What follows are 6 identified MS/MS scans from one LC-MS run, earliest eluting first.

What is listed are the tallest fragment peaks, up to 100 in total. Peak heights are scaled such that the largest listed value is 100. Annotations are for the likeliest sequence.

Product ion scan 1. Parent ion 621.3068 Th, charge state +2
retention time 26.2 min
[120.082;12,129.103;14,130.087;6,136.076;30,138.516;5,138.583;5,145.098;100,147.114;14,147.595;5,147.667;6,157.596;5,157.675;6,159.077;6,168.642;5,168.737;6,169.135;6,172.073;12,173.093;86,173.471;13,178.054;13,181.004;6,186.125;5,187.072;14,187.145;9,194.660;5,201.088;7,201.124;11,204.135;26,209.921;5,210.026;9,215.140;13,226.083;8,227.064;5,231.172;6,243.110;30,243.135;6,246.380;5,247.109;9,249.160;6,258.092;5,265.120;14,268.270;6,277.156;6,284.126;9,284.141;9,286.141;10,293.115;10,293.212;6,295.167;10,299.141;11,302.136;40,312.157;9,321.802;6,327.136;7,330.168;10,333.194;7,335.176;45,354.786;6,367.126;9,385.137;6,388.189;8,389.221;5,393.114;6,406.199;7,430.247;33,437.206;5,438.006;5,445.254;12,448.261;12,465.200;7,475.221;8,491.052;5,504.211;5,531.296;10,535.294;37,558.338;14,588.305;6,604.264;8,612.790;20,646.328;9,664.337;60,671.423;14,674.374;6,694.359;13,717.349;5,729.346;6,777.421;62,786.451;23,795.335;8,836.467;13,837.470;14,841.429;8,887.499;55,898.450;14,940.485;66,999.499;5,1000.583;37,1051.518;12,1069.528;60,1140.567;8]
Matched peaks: y1+ = 147.114, y2+ = 204.135, y3+ = 335.176, y4+ = 448.261, y5+ = 535.294, y6+ = 664.337, y7+ = 777.421, y8+ = 940.485, y9+ = 1069.528, y10+ = 1140.567, b2+ = 173.093, b3+ = 302.136, b4+ = 465.200, y1-H2O+ = 129.103, y1-NH3+ = 130.087, y2-H2O+ = 186.125, y4-H2O+ = 430.247, y6-H2O+ = 646.328, y9-H2O+ = 1051.518, b3-H2O+ = 284.126, a2+ = 145.098, a4+ = 437.206, int(AE) = 201.088, int(SI) = 201.124, int(LE-CO) = 215.140, int(LE) = 243.135, int(YL-CO) = 249.160, int(EY-CO) = 265.120, int(YL) = 277.156, int(EY) = 293.115, int(LES-H2O) = 312.157, int(LES) = 330.168, int(EYL-H2O) = 388.189, int(EYL) = 406.199, immonium Y = 136.076
Top hit: TAEYLESIMGK (high, 99%)
Elemental formula: C54H88N12O19S
Calculated monoisotopic mass: 1240.6009 Da
Matched intensity: 57%
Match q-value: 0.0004
Order not fixed by the main ion series: none
Probable co-eluting peptide: NGALTDIIAAGAR, charge 2, m/z 621.84; its peaks: b2+ = 172.073, b3+ = 243.110, y5+ = 445.254, y6+ = 558.338, y7+ = 671.423, y8+ = 786.451, y9+ = 887.499, y10+ = 1000.583

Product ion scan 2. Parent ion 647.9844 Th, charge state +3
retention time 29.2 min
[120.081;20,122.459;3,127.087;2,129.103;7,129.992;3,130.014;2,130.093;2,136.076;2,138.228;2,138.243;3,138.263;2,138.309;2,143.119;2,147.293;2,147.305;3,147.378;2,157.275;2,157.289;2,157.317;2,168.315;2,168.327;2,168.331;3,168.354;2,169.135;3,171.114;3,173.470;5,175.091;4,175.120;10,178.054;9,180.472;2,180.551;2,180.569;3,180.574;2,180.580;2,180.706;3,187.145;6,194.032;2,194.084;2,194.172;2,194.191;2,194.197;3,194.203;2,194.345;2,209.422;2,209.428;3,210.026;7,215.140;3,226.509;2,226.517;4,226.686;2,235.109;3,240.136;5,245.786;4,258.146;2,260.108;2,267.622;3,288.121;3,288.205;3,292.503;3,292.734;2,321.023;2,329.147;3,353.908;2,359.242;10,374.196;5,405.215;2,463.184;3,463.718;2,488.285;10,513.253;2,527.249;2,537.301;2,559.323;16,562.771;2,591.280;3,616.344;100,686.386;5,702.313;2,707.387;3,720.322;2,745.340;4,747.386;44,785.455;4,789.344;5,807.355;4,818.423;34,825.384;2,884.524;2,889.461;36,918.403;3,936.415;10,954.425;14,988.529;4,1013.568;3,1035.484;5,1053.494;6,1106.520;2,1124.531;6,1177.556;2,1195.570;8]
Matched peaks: y1+ = 175.120, y2+ = 288.205, y3+ = 359.242, y4+ = 488.285, y5+ = 559.323, y6+ = 616.344, y7+ = 747.386, y7++ = 374.196, y8+ = 818.423, y9+ = 889.461, y10+ = 988.529, y15+++ = 513.253, b2+ = 258.146, b3+ = 405.215, b5+ = 591.280, b6+ = 720.322, b7+ = 807.355, b8+ = 954.425, b9+ = 1053.494, b9++ = 527.249, b10+ = 1124.531, b10++ = 562.771, b11+ = 1195.570, b2-H2O+ = 240.136, b6-H2O+ = 702.313, b7-H2O+ = 789.344, b8-H2O+ = 936.415, b9-H2O+ = 1035.484, b10-H2O+ = 1106.520, b11-H2O+ = 1177.556, int(VA-CO) = 143.119, int(VA) = 171.114, int(SF) = 235.109, int(AMG) = 260.108, int(GAEA) = 329.147, int(FGEE) = 463.184, immonium F = 120.081
Top hit: EKFGEESFVAAMGAEAIR (high, 99%)
Elemental formula: C85H132N22O28S
Calculated monoisotopic mass: 1940.9302 Da
Matched intensity: 68%
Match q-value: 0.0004
Order not fixed by the main ion series: E1-K2, G4-E5

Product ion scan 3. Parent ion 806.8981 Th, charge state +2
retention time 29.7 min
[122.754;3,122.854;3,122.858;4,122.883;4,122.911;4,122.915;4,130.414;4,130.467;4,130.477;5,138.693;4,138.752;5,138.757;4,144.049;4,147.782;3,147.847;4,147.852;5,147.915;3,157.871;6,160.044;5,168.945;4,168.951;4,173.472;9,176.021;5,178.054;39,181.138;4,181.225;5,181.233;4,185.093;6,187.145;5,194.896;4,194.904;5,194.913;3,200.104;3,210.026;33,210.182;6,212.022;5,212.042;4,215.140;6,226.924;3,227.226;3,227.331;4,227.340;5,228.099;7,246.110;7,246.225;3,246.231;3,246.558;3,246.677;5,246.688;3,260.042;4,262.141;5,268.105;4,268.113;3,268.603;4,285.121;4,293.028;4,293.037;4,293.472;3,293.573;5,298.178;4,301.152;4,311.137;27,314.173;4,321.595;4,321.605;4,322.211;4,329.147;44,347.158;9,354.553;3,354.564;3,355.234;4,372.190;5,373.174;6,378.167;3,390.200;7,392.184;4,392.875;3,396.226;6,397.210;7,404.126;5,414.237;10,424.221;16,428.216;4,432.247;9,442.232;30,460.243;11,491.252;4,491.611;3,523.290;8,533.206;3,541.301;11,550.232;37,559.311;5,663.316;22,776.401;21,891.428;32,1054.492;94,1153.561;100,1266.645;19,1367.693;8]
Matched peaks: y2+ = 262.141, y3+ = 390.200, y4+ = 550.232, y5+ = 663.316, y6+ = 776.401, y7+ = 891.428, y8+ = 1054.492, y9+ = 1153.561, y10+ = 1266.645, y11+ = 1367.693, b3+ = 246.110, b4+ = 347.158, b5+ = 460.243, b6+ = 559.311, y3-H2O+ = 372.190, y3-NH3+ = 373.174, y4-NH3+ = 533.206, b3-H2O+ = 228.099, b4-H2O+ = 329.147, b5-H2O+ = 442.232, b6-H2O+ = 541.301, a5+ = 432.247, int(TI-CO) = 187.145, int(TI) = 215.140, int(VYD) = 378.167, int(YDI) = 392.184, int(C(+57.02)QD) = 404.126, int(IVYD) = 491.252
Top hit: SGTTIVYDILC(+57.02)QDK (high, 99%)
Elemental formula: C69H113N17O25S
Calculated monoisotopic mass: 1611.7814 Da
Matched intensity: 56%
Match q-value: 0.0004
Order not fixed by the main ion series: S1-T3, D13-K14

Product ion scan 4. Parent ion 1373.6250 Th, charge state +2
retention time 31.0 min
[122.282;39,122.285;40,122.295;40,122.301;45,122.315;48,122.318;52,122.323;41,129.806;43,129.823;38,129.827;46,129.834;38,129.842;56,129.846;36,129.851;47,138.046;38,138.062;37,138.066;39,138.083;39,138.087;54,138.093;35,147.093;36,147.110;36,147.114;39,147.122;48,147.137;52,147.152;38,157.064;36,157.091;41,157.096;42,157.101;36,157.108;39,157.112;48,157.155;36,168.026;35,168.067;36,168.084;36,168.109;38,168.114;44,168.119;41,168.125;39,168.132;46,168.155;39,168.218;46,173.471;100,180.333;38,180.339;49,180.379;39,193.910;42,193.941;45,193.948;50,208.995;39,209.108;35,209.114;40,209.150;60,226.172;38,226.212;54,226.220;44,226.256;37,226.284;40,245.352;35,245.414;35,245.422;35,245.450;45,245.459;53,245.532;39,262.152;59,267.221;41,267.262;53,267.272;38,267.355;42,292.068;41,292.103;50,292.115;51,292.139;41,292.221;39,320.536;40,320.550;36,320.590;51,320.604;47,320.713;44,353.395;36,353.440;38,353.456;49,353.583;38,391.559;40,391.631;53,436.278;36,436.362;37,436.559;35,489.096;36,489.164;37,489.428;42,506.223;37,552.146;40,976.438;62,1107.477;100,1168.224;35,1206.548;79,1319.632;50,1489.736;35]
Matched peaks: y2+ = 262.152, y4+ = 506.223, y8+ = 976.438, y9+ = 1107.477, y10+ = 1206.548, y11+ = 1319.632, y13+ = 1489.736, y1-H2O+ = 157.108
Top hit: TYQSWQQDGYGLIVMQENVEDSR (fairly high, 90%)
Elemental formula: C118H176N32O42S
Calculated monoisotopic mass: 2745.2341 Da
Matched intensity: 11%
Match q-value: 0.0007
Order not fixed by the main ion series: T1-Y10, G11-L12, Q16-V19, E20-D21, S22-R23

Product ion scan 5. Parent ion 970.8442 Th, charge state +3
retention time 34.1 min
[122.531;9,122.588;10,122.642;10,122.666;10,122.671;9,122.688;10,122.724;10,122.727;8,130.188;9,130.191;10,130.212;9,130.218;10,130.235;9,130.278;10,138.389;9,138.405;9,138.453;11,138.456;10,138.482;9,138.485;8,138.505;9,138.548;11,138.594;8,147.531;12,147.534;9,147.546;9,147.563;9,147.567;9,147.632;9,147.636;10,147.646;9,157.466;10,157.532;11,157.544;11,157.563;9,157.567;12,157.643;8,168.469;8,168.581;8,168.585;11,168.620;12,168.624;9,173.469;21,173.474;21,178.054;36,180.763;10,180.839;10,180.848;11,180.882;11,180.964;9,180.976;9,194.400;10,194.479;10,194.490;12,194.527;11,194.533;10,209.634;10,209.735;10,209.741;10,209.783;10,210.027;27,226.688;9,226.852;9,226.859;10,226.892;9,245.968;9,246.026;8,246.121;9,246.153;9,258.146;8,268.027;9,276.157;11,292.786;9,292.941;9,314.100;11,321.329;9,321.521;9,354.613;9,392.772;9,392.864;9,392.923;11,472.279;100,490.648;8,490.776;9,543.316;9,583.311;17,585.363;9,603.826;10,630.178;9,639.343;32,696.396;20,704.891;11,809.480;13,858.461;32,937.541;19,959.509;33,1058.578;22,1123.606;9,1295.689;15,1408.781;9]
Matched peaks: y2+ = 276.157, y4+ = 472.279, y5+ = 585.363, y8+ = 858.461, y9+ = 959.509, y10+ = 1058.578, b6+ = 583.311, b7+ = 696.396, b8+ = 809.480, b9+ = 937.541, b11+ = 1123.606, b13+ = 1295.689, b14+ = 1408.781, y2-H2O+ = 258.146
Top hit: IPTDGVILQGETAIDESLVTGESIPVEK (fairly high, 90%)
Elemental formula: C127H212N30O47
Calculated monoisotopic mass: 2909.5121 Da
Matched intensity: 26%
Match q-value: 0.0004
Order not fixed by the main ion series: I1-V6, G10-E11, T12-A13, D15-L18, G21-S23, P25-V26, E27-K28

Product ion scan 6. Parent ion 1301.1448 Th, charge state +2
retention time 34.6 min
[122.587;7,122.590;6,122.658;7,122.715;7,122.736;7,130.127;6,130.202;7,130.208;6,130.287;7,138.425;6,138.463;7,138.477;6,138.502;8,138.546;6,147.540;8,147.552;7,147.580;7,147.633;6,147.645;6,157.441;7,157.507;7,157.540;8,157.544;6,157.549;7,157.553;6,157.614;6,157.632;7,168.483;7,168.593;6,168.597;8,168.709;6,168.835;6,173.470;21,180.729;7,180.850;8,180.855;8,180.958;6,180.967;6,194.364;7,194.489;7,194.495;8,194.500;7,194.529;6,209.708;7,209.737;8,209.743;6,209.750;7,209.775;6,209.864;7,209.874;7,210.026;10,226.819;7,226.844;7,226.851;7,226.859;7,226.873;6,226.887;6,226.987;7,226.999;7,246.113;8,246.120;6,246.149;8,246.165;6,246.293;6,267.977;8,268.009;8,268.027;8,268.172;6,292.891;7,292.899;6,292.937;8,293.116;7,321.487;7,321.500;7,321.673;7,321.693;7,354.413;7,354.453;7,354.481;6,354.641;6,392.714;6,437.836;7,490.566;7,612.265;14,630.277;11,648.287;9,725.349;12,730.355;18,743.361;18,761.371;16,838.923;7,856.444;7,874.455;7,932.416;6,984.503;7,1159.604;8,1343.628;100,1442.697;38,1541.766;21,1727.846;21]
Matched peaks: y6+ = 730.355, y8+ = 932.416, y12+ = 1343.628, y13+ = 1442.697, y14+ = 1541.766, y15+ = 1727.846, b7+ = 648.287, b8+ = 761.371, b9+ = 874.455, b11+ = 1159.604, b7-H2O+ = 630.277, b8-H2O+ = 743.361, b9-H2O+ = 856.444
Top hit: ISSTDGSLIWVVPNSLSDSTYGFR (fairly high, 90%)
Elemental formula: C116H177N29O39
Calculated monoisotopic mass: 2600.2758 Da
Matched intensity: 31%
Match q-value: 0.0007
Order not fixed by the main ion series: I1-S7, P13-L16, S17-D18, S19-R24

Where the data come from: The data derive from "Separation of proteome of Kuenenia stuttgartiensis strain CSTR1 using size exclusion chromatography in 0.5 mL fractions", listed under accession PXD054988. The sample derives from Candidatus Kuenenia stuttgartensis. Proteins were proteolysed with trypsin. Fragment spectra were generated by HCD and measured on Orbitrap Fusion.